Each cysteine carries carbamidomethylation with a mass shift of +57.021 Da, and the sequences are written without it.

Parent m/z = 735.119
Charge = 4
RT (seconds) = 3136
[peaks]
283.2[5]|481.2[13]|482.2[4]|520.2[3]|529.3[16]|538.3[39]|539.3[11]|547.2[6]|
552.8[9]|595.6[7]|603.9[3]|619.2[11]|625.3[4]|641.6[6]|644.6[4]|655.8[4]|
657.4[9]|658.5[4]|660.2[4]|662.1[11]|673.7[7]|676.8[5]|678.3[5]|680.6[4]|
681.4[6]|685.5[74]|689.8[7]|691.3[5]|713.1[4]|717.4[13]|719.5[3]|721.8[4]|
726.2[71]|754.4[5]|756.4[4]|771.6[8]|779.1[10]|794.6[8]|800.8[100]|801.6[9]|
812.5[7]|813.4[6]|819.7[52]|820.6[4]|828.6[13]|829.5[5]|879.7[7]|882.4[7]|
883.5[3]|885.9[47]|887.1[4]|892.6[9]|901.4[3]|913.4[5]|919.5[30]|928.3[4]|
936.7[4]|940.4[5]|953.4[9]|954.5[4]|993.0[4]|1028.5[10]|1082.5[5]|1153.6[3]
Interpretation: LREGKQVGSGVTTDQVQ(deam)AEAKESGPTTY (confidence 0.45); else LREGKQ(deam)VGSGVTTDQVQAEAKESGPTTY (confidence 0.25); else LREGKQVGSGVTTDQVQAEAKESGPTTY isolated at M+1 (confidence 0.10); else LREGKQVGSGVTTDQ(deam)VQAEAKESGPTTY (confidence 0.10)
Identified fragments, taking the likeliest candidate: y2 283.2, y4 481.2, y5 538.3, y6 625.3, y7 754.4, y8 882.4, y9 953.4, y10 1082.5, y11 1153.6, b13 2+ 657.4, b15 2+ 779.1, b16 2+ 828.6, b16 3+ 552.8, b19 2+ 993.0, b20 2+ 1028.5, b23 3+ 800.8, b26 3+ 885.9, b16-H2O 2+ or b24 3+ 819.7, b27 3+ or b18-H2O 2+ 919.5, y4 isotope 482.2, y5 isotope 539.3, y8 isotope 883.5, y9 isotope 954.5

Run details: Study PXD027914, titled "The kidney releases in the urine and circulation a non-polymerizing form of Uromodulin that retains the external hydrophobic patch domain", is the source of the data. This sample is of Homo sapiens origin. Sample details: method: Orbitrap Fusion Lumos, chymotrypsin digest, CID. The proteins underwent chymotrypsin digestion. Fragmentation by CID. The fragment scans are low resolution (about ±0.5 m/z).